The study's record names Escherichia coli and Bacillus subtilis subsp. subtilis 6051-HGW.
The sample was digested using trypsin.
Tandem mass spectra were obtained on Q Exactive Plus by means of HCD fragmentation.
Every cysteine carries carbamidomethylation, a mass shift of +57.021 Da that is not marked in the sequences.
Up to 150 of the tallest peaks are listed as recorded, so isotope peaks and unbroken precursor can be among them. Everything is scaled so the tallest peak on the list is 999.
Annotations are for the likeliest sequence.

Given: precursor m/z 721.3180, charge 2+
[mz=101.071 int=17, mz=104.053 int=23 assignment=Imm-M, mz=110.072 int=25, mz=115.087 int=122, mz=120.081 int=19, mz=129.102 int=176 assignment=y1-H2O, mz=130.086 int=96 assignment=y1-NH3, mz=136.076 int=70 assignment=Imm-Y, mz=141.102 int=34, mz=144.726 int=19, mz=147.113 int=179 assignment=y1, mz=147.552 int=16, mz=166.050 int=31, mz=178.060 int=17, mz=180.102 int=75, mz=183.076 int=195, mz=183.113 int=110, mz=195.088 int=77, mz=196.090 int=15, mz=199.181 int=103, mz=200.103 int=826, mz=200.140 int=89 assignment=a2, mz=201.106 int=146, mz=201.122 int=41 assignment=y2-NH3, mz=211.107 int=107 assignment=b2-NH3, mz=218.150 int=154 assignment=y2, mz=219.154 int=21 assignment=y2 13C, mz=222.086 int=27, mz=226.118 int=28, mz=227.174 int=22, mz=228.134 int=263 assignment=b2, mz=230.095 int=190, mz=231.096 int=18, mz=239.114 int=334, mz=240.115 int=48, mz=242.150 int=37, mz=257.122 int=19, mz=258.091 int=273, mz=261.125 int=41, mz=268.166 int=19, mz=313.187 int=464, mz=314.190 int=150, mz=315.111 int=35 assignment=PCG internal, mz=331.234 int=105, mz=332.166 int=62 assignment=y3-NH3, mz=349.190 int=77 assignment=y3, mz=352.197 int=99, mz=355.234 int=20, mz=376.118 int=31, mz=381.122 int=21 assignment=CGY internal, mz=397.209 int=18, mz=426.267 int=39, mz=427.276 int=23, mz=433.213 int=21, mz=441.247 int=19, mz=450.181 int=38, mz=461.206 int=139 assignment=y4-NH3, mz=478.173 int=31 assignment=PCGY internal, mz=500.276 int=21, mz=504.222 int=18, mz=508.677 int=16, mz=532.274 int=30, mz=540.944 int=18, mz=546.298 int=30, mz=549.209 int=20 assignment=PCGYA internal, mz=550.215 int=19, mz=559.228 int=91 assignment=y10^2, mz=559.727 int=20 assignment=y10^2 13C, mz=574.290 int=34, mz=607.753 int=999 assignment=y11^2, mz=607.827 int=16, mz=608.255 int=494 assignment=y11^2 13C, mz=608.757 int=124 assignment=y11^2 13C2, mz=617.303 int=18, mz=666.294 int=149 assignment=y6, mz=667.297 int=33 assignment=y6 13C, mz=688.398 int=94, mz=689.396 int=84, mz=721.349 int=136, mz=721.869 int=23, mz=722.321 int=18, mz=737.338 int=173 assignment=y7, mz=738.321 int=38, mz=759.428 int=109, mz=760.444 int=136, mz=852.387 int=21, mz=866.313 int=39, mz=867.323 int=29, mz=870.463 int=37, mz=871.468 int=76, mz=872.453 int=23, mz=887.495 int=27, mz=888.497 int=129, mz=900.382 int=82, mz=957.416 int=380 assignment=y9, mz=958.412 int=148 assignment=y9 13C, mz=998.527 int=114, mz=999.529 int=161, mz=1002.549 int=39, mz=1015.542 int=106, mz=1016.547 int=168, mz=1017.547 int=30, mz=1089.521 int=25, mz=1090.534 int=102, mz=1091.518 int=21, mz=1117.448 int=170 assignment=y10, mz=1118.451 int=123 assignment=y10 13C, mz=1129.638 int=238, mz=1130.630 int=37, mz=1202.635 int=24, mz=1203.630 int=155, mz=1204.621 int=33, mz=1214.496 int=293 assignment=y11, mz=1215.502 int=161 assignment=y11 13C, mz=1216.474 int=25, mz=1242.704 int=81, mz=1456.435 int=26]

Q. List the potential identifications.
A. INPCGYAGMEMAK
Probability correct: 0.99
Looks chimeric with: AQIIQQAGNSVLAK (2+), giving 200.103 is b2, 313.187 is b3, 331.234 is y3, 688.398 is y7, 887.495 is y9